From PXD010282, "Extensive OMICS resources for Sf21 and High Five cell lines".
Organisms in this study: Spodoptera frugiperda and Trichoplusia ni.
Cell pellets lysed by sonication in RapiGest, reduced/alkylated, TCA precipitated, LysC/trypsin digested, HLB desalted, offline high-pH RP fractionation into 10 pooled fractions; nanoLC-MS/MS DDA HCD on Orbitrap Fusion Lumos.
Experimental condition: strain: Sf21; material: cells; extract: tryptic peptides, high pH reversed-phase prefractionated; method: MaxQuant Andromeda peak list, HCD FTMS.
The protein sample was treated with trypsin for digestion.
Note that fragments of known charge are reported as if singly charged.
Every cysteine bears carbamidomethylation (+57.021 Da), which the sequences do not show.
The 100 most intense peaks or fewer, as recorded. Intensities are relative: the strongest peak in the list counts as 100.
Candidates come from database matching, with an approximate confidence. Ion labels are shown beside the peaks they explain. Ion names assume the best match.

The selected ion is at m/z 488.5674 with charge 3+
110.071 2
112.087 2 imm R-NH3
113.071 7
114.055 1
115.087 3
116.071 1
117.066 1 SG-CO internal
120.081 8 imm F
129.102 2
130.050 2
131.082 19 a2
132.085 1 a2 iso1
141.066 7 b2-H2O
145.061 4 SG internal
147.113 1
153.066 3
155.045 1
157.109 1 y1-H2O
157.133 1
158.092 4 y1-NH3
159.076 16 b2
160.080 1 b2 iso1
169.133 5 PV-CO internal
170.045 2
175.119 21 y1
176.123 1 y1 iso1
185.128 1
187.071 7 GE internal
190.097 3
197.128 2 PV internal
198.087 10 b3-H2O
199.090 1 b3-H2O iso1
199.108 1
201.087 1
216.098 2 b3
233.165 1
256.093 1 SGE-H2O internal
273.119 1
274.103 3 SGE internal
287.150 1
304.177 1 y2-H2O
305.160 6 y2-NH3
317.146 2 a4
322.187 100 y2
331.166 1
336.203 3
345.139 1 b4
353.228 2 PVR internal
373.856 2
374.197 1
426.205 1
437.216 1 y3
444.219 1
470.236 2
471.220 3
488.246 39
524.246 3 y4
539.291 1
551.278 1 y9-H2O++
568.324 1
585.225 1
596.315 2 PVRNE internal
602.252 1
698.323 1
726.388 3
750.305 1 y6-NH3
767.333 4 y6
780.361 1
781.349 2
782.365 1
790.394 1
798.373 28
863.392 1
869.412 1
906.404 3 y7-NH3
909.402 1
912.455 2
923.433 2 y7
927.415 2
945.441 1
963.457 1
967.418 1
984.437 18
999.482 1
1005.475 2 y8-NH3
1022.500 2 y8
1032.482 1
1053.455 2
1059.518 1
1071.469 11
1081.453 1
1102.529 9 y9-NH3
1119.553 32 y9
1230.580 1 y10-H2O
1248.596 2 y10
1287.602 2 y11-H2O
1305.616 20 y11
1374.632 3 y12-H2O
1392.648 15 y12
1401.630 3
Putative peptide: ASGEPVRNESDFR (0.99)
PTMs: none
Calculated monoisotopic mass: 1462.6801 Da
Mass error: +0.2 ppm
Measured neutral mass: 1462.680 Da
Order not fixed by the main ion series: N8-E9